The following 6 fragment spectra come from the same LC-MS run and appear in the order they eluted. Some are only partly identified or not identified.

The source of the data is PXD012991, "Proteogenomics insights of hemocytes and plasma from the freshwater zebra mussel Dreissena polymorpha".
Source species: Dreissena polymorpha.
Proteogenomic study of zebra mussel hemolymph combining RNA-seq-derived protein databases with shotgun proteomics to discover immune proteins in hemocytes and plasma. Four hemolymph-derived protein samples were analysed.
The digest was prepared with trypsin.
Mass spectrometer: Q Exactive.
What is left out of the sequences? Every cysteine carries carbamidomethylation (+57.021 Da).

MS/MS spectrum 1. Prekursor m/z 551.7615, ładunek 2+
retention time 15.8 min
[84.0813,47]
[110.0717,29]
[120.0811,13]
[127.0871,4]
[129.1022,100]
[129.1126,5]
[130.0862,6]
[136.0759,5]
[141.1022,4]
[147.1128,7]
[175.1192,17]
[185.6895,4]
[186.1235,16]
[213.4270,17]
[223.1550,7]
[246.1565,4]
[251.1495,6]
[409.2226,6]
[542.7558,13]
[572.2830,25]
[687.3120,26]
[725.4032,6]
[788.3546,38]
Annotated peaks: 175.12 y1 +R; 246.16 y2 +A; 409.22 y3 +Y; 572.28 y4 +Y; 687.31 y5 +D; 788.35 y6 +T; 542.76 parent-H2O++; 84.08 Imm-K-NH3; 129.11 Imm-R; 136.08 Imm-Y
Best candidate: EGKTDYYAR 0.98

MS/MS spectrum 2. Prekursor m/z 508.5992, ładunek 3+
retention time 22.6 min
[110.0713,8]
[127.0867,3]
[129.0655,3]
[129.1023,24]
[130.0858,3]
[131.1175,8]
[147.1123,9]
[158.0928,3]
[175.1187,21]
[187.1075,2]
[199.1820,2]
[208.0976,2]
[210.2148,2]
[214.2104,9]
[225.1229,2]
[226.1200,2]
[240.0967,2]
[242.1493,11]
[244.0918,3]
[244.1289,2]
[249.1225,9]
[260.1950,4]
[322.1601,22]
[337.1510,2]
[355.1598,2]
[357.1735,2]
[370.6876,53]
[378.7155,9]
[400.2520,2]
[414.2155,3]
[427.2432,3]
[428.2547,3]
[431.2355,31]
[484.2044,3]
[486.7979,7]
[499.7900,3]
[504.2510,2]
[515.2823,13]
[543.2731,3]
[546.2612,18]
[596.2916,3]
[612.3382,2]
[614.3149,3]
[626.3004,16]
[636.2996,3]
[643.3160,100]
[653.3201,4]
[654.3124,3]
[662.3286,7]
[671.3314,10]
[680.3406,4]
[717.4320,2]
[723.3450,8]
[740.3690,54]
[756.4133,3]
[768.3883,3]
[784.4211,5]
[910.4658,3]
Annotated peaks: none
Best candidate: unidentified

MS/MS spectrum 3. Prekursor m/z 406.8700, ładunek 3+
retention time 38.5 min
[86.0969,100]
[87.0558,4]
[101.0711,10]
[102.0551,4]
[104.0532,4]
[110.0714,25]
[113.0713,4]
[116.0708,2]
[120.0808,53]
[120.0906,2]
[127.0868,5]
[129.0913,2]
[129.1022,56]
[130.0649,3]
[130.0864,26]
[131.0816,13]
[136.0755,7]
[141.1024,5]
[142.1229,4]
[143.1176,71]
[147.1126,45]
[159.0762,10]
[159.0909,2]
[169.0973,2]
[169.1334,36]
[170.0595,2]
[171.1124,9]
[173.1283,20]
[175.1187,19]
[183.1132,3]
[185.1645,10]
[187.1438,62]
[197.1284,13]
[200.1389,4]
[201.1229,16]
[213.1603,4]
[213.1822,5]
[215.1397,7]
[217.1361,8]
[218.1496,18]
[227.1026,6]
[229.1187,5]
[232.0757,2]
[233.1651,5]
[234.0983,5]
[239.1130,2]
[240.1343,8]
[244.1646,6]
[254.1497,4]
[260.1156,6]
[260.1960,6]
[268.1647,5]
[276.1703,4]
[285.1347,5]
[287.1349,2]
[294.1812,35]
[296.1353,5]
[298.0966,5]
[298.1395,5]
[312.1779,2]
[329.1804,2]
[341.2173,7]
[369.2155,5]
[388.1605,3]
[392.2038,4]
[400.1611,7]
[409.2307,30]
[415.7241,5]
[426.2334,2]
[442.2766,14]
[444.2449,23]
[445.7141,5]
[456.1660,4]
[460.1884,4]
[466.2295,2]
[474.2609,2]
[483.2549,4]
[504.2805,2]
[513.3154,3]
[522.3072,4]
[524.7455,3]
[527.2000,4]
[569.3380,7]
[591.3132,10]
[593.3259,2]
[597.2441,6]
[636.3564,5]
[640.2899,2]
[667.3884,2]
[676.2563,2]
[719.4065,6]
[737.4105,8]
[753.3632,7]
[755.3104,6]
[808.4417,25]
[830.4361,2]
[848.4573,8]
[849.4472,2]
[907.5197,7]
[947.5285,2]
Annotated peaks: 147.11 y1 +K; 294.18 y2 +F; 593.33 y5 +AID; 753.36 y6 +C; 445.71 y7++ +H; 524.75 y9++ +GT; 171.11 b2 +GL; 329.18 b4 +GT; 129.10 y1-H2O; 130.09 y1-NH3; 276.17 y2-H2O; 504.28 y4-H2O; 143.12 a2; 200.14 a3; 296.14 int GTH; 456.17 int GTHC; 460.19 int CAID; 86.10 Imm-L/I; 110.07 Imm-H; 120.08 Imm-F
Best candidate: GLGTHCAIDFK 0.80; alternatively anything else 0.20

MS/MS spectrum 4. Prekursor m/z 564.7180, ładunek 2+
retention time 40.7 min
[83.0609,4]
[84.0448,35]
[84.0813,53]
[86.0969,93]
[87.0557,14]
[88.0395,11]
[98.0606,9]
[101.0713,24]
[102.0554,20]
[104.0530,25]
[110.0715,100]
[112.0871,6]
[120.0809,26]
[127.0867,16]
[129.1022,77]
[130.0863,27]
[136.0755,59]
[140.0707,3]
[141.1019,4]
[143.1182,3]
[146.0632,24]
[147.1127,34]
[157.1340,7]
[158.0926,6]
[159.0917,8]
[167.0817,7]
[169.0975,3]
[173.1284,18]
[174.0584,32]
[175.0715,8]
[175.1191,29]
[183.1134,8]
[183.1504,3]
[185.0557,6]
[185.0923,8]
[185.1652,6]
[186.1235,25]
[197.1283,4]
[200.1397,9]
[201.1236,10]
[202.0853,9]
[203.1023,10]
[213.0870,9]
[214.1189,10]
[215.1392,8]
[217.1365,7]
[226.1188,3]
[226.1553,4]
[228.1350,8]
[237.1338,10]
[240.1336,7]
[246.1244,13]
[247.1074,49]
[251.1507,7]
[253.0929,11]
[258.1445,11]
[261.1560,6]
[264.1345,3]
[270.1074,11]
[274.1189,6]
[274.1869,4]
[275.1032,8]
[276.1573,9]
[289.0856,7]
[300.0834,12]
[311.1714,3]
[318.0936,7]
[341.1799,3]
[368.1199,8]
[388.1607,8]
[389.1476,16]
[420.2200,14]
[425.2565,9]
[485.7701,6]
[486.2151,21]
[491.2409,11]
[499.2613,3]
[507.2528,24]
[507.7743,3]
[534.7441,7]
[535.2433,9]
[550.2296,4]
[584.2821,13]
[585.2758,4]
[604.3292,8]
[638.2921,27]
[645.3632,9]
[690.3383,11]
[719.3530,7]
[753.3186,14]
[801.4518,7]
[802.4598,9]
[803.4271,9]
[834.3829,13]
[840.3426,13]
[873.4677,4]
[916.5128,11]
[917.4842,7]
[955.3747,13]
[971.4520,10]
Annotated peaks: none
Best candidate: unidentified

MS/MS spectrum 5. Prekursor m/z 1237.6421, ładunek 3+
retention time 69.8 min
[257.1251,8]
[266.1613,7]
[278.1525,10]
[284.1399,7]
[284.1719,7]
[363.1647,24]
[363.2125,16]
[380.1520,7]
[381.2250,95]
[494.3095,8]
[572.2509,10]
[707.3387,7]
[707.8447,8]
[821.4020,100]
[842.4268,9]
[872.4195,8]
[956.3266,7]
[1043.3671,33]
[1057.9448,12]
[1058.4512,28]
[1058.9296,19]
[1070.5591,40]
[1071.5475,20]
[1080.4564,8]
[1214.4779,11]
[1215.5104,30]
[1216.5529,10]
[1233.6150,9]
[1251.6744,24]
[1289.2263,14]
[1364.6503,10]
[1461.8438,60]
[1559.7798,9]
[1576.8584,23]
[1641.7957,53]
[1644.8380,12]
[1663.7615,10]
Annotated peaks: none
Best candidate: none found

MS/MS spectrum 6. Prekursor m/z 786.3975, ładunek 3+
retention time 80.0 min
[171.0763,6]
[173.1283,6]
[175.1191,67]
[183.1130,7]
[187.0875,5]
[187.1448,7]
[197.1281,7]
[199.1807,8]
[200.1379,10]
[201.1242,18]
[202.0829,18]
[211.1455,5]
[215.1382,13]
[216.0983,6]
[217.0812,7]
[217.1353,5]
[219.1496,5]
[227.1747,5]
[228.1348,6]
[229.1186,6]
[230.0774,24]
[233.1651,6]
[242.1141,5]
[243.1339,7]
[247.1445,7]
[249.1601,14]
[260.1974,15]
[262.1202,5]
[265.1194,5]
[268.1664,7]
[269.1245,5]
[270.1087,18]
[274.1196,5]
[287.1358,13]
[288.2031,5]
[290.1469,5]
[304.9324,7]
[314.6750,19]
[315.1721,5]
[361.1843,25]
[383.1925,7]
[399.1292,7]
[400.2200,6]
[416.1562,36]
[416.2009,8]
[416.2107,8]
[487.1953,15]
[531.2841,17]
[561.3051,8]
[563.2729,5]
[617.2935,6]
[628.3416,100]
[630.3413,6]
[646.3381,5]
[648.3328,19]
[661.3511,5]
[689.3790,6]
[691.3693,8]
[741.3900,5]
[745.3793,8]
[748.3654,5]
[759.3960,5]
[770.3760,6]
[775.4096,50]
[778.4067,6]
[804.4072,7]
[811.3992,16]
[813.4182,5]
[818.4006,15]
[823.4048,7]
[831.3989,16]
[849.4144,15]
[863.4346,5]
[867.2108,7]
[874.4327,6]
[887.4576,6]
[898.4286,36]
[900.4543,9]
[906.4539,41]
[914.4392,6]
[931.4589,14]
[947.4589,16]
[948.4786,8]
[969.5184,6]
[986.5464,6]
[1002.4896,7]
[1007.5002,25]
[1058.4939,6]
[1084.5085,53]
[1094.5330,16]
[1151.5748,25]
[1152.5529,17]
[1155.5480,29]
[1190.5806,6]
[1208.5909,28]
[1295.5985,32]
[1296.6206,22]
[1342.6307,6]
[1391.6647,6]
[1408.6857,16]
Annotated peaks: none
Best candidate: no confident match